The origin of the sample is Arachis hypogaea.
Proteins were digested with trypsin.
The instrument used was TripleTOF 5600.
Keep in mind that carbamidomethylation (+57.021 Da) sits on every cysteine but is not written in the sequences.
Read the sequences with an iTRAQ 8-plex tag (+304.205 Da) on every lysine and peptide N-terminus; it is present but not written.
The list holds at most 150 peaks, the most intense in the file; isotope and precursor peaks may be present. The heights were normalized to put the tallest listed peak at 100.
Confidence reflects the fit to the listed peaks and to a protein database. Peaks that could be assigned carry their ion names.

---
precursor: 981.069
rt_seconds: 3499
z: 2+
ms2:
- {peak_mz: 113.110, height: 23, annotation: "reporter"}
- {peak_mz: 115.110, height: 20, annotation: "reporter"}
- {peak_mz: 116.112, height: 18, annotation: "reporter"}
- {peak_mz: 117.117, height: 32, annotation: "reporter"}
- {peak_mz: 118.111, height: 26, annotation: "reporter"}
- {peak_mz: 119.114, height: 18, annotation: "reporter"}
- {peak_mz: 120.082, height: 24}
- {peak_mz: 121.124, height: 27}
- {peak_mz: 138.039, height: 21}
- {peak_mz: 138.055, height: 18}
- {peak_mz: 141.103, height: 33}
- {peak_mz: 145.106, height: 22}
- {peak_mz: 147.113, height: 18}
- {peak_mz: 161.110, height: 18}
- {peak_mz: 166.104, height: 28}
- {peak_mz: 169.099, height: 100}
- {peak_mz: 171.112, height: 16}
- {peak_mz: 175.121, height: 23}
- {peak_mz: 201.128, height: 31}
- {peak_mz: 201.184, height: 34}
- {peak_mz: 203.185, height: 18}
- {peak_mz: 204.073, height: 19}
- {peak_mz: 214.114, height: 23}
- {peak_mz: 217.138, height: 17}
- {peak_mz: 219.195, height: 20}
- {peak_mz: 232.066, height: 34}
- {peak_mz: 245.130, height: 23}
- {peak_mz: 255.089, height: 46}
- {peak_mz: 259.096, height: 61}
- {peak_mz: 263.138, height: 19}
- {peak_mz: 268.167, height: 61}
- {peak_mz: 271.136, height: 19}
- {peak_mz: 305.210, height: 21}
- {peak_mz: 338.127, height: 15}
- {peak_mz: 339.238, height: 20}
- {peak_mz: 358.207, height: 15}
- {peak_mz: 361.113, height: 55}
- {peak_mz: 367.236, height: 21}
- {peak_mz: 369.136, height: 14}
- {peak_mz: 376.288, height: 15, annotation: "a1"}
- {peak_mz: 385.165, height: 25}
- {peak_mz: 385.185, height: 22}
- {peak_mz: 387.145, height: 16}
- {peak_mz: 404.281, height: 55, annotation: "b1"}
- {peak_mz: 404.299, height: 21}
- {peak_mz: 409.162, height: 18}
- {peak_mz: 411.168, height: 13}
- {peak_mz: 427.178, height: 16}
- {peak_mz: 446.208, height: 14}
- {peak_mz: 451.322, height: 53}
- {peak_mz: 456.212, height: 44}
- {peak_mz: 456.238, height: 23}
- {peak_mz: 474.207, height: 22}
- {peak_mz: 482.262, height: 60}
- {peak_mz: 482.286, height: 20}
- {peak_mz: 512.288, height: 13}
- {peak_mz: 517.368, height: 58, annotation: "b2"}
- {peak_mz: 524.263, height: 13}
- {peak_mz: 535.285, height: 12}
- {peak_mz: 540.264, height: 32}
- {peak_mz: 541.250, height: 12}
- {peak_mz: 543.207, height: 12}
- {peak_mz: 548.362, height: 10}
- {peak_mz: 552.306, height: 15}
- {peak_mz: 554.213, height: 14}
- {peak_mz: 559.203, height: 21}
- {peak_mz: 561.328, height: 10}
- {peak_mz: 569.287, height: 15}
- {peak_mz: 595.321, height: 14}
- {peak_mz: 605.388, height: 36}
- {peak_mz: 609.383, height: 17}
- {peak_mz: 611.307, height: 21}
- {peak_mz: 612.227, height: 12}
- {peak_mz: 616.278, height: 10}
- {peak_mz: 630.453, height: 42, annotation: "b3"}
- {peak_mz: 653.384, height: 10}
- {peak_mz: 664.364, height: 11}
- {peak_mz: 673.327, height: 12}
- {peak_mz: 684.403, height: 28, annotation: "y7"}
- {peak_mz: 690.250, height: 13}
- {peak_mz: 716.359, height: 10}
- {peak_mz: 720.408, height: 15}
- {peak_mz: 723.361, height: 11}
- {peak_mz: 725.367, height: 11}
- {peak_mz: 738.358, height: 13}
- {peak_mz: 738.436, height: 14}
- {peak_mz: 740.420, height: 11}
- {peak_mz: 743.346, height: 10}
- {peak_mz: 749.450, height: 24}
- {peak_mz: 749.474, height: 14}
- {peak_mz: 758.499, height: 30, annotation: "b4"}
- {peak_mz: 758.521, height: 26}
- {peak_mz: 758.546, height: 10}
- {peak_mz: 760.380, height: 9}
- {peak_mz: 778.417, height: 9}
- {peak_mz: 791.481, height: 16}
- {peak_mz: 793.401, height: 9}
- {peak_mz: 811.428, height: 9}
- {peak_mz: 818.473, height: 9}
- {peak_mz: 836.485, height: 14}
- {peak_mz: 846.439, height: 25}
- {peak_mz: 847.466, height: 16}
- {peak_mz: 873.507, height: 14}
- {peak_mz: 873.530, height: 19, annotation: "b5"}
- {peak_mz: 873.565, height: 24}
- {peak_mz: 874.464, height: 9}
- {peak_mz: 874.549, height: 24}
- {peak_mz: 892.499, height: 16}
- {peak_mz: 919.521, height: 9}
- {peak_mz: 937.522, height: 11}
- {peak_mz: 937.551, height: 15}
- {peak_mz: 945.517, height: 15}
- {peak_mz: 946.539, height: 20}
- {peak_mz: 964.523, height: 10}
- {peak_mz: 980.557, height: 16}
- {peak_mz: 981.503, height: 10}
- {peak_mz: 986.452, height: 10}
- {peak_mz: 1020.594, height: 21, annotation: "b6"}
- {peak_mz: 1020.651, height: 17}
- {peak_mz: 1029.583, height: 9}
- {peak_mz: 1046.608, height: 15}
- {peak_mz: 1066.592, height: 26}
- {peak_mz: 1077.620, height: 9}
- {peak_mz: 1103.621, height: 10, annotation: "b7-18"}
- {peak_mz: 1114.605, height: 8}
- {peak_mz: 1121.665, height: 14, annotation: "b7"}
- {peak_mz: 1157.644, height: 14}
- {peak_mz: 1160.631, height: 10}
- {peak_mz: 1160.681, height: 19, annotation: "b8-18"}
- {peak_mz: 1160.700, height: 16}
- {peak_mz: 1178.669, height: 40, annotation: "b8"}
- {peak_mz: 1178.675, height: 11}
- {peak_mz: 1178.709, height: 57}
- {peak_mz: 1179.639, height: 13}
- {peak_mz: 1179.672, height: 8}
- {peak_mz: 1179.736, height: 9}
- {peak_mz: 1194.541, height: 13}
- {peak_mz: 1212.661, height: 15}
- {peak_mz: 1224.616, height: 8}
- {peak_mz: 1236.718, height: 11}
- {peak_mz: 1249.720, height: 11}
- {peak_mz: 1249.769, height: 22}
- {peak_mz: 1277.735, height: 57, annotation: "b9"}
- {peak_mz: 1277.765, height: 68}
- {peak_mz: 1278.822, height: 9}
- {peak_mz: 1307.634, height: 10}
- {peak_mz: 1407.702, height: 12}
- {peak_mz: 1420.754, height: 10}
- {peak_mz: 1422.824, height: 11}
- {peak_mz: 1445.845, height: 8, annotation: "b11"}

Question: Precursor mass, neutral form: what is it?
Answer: Subtract 1.00728 from the m/z and multiply the result by 2: 1960.123 Da.

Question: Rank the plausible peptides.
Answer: VLLQDFTGVPAVVDLA (confidence 0.99)

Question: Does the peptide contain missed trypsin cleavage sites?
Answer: It has none.